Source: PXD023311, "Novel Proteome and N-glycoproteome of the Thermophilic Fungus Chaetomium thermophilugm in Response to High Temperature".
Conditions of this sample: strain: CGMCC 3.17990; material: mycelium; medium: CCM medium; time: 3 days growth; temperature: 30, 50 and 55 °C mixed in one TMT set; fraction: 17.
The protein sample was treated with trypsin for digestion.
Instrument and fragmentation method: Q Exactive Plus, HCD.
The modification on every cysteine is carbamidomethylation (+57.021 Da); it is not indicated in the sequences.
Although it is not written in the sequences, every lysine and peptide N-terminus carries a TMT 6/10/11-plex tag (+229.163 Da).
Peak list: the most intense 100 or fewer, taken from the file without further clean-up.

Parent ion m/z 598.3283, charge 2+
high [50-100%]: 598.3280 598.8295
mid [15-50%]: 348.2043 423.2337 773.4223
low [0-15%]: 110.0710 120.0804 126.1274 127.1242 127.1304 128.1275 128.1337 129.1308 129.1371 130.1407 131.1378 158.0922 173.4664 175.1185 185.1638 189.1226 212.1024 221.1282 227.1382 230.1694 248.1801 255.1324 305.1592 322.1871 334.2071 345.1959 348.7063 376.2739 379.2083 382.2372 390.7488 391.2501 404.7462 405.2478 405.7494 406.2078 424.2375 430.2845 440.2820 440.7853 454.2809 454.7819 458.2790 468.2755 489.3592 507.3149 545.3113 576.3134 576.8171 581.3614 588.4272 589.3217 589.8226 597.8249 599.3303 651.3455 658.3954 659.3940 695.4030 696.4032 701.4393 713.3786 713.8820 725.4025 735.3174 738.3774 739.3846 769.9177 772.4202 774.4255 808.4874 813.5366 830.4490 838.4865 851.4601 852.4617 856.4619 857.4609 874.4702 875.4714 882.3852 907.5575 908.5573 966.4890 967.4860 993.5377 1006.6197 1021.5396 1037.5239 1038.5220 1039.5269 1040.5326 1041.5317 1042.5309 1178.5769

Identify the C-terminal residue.
Arginine (R).

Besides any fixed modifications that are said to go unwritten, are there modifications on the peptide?
No, none to report.

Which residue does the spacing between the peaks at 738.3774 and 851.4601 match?
Gap 113.0827: leucine or isoleucine (L/I), residue mass 113.0841.

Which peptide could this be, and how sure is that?
DLSIDTFR
Reliability: very high

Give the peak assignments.
imm. F (120.0804); tag reporter (126.1274); tag reporter (127.1242); tag reporter (127.1304); tag reporter (128.1275); tag reporter (128.1337); tag reporter (129.1308); tag reporter (129.1371); tag reporter (130.1407); tag reporter (131.1378); y1-17 (158.0922); y1 (175.1185); whole tag (230.1694); y2-17 (305.1592); y2 (322.1871); b1 (345.1959); y3-17 (406.2078); y3 (423.2337); y3 M+1 (424.2375); a2 (430.2845); b2 (458.2790); b3 (545.3113); p-18(2+) (589.3217); p-18(2+) M+1 (589.8226); p(2+) (598.3280); p(2+) M+1 (598.8295); p(2+) M+2 (599.3303); y5 (651.3455); b4 (658.3954); b4 M+1 (659.3940); y6 (738.3774); y6 M+1 (739.3846); b5 (773.4223); b5 M+1 (774.4255); y7 (851.4601); y7 M+1 (852.4617); b6-18 (856.4619); b6-18 M+1 (857.4609); b6 (874.4702); b6 M+1 (875.4714); a7 (993.5377); b7 (1021.5396)
Another precursor seems to contribute: CDETFTPGAVLK, 3+, precursor 599.33. Ions: y1 (376.2739); y2 (489.3592); y3 (588.4272); b4 (735.3174); y6 (813.5366); b5 (882.3852)